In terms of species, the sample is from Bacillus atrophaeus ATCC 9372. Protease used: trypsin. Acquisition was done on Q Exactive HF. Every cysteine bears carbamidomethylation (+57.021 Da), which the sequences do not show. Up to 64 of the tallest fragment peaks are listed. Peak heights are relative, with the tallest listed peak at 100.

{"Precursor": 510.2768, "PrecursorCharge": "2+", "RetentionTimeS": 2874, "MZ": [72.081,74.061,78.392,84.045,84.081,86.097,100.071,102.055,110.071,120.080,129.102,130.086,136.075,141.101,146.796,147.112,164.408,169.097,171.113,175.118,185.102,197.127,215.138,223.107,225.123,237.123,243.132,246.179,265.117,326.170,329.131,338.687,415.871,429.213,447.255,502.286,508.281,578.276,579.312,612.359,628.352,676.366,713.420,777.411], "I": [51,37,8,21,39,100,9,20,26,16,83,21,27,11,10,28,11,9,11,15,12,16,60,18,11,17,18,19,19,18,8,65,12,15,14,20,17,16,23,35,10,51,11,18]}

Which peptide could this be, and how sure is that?
EITPALM(ox)TK
How sure: confident, 99%
Alternative assignments: none found

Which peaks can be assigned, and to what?
74.06 immonium T, 84.05 immonium E-H2O, 84.08 immonium K-NH3, 86.10 immonium L/I, 102.06 a1, 129.10 y1-H2O, 130.09 y1-NH3, 141.10 PA-CO internal, 147.11 y1, 169.10 PA internal, 215.14 a2, 225.12 b2-H2O, 243.13 b2, 326.17 b3-H2O, 338.69 y6^2, 429.21 PALM(ox) internal, 508.28 y4, 579.31 y5, 676.37 y6, 713.42 y7-CH4SO, 777.41 y7

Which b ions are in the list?
b2.